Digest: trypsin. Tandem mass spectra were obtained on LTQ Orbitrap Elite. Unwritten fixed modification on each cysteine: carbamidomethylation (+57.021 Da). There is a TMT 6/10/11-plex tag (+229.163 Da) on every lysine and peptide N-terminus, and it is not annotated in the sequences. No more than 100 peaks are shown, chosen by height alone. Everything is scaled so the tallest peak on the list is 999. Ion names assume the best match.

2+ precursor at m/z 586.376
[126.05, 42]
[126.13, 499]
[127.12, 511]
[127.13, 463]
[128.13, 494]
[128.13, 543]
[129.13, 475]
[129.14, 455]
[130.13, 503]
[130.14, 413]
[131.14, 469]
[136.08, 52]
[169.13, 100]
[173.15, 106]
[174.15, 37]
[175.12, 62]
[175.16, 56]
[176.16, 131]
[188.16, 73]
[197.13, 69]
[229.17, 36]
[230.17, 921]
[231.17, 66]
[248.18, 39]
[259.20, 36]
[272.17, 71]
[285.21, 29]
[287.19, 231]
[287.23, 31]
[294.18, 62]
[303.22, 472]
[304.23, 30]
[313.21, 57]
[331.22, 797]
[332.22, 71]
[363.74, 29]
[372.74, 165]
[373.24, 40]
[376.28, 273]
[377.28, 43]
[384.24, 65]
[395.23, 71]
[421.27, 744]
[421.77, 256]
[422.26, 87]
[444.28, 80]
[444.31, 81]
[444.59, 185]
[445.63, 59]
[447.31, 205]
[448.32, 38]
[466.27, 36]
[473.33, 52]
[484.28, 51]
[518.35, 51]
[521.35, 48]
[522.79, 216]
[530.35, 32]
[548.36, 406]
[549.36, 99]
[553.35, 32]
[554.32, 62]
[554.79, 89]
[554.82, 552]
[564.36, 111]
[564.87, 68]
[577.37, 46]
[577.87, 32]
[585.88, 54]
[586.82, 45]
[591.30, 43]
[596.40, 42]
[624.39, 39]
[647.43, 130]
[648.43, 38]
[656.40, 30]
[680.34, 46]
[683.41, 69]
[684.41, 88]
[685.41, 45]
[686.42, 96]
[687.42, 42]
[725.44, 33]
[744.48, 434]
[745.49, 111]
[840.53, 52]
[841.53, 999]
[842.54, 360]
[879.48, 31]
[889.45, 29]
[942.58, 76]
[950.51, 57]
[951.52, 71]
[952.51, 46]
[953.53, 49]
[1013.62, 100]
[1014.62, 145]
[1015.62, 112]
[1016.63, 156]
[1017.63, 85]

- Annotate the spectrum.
  tag reporter = 126.13 | tag reporter = 127.12 | tag reporter = 127.13 | tag reporter = 128.13 | tag reporter = 128.13 | tag reporter = 129.13 | tag reporter = 129.14 | tag reporter = 130.13 | tag reporter = 130.14 | tag reporter = 131.14 | int PV-CO = 169.13 | int PV = 197.13 | whole tag = 230.17 | whole tag 13C = 231.17 | int PPV = 294.18 | a1 = 303.22 | a1 13C = 304.23 | b1 = 331.22 | b1 13C = 332.22 | y5-H2O²⁺ = 363.74 | y5²⁺ = 372.74 | y5²⁺ 13C = 373.24 | y1 = 376.28 | y1 13C = 377.28 | int PPVT = 395.23 | y6²⁺ = 421.27 | y6²⁺ 13C = 421.77 | y2 = 447.31 | y2 13C = 448.32 | int PPVTA = 466.27 | y3-H2O = 530.35 | y3 = 548.36 | y3 13C = 549.36 | precursor-H2O²⁺ = 577.37 | precursor-H2O²⁺ 13C = 577.87 | a4 = 596.40 | b4 = 624.39 | y4 = 647.43 | y4 13C = 648.43 | b5 = 725.44 | y5 = 744.48 | y5 13C = 745.49 | y6 = 841.53 | y6 13C = 842.54

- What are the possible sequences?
  TPPVTAK
Match probability: 99%

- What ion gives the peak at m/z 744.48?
  The peak at m/z 744.48 belongs to y5, i.e. the last 5 residues (PVTAK), charge 1+.

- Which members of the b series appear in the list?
  b1, b4 and b5.

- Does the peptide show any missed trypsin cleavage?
  No missed cleavages.